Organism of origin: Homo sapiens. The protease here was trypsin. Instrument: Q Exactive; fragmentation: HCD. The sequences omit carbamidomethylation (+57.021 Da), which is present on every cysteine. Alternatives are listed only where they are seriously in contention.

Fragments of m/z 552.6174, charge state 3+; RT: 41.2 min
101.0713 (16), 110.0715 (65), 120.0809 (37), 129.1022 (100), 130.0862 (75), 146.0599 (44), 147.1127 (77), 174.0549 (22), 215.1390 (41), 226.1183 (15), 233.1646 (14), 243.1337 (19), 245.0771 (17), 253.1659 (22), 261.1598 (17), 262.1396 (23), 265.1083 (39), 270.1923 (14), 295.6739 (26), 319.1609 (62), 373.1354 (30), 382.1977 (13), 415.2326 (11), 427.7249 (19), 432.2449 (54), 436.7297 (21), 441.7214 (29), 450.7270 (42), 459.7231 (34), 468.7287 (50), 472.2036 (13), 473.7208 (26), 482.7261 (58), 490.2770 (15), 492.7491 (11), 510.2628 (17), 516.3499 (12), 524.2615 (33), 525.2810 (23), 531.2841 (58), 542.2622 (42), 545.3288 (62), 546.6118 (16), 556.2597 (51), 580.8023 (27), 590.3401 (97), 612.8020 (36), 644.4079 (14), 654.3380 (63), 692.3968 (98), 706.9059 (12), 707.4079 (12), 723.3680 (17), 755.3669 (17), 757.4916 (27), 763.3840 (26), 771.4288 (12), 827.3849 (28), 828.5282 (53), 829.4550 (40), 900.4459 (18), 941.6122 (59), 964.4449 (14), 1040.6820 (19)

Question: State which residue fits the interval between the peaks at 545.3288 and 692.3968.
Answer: The interval measures 147.0680 and matches phenylalanine (F), residue mass 147.0684.

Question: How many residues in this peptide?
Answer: 13 residues.

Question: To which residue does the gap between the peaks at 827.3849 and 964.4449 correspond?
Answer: Delta = 137.0600; match: histidine (H) (residue mass 137.0589).

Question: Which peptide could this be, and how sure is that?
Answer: LRYGM(ox)W(kyn)HFLLGDK - 90%

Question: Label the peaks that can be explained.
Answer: 110.0715 is Imm-H; 120.0809 is Imm-F; 129.1022 is y(1)-H2O; 130.0862 is y(1)-NH3; 147.1127 is y(1); 233.1646 is int FL-CO; 253.1659 is b(2)-NH3; 261.1598 is int FL; 262.1396 is y(2); 270.1923 is b(2); 319.1609 is y(3); 415.2326 is y(7)(2+); 432.2449 is y(4); 473.7208 is b(7)-H2O(2+); 482.7261 is b(7)(2+); 490.2770 is b(4); 531.2841 is precursor-CH4SO(3+); 545.3288 is y(5); 546.6118 is precursor-H2O(3+); 556.2597 is b(8)(2+); 612.8020 is b(9)(2+); 692.3968 is y(6); 755.3669 is b(12)(2+); 763.3840 is b(6)-CH4SO; 827.3849 is b(6); 829.4550 is y(7); 900.4459 is b(7)-CH4SO; 964.4449 is b(7)